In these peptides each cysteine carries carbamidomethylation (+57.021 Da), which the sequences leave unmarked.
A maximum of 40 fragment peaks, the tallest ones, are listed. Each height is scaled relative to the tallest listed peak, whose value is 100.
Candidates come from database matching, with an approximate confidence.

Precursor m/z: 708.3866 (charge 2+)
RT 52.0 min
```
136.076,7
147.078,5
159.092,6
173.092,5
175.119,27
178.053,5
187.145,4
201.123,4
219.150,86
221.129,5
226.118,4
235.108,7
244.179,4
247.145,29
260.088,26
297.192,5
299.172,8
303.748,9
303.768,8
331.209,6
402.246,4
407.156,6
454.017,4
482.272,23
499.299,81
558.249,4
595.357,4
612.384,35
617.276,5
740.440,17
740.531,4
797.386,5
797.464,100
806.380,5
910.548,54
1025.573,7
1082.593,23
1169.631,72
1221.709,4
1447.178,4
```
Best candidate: VFSGDLGQLPAGVR
Est. probability: 0.99
Formula: C63H102N18O19
Precursor error: +1.3 ppm
Explained intensity: 86%
Bond coverage: 11 of 13
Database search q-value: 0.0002
Measured neutral mass: 1414.759 Da
Peak identities: y(1) (175.119), a(2) (219.150), internal PAG (226.118), internal FS (235.108), b(2) (247.145), internal SGD (260.088), internal LGQ (299.172), y(3) (331.209), y(4) (402.246), internal FSGD (407.156), y(5)-NH3 (482.272), y(5) (499.299), y(6)-NH3 (595.357), y(6) (612.384), y(7) (740.440), y(8) (797.464), y(9) (910.548), y(10) (1025.573), y(11) (1082.593), y(12) (1169.631)

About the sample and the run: The sample was taken from Equus caballus. The protease used was trypsin. Data were collected on Q Exactive HF.